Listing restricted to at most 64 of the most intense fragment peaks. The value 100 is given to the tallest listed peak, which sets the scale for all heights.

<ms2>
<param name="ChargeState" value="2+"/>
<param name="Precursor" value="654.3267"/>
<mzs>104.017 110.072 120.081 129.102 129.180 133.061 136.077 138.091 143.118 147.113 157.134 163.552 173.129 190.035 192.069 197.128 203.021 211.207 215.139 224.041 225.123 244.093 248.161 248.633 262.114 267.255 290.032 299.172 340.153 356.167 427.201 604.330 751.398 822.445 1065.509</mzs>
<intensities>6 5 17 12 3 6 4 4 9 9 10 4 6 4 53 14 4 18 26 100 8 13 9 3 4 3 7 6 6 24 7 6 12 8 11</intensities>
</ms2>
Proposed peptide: ELDQAFNELTK - 99%
Chemical formula: C57H90N14O21 | Calculated mass: 1306.6405 Da | Mass error: -1.3 ppm | Share of listed intensity explained: 24%
Identified fragments:
147.113 → y1
248.161 → y2
604.330 → y5
751.398 → y6
129.102 → y1-H2O
225.123 → b2-H2O
340.153 → b3-H2O
215.139 → a2
120.081 → imm. F

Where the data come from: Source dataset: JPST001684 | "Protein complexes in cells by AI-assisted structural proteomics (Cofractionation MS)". The sample is from Bacillus subtilis subsp. subtilis str. 168. Sample details: strain: 168. Digestion enzyme: trypsin. Instrument: Q Exactive.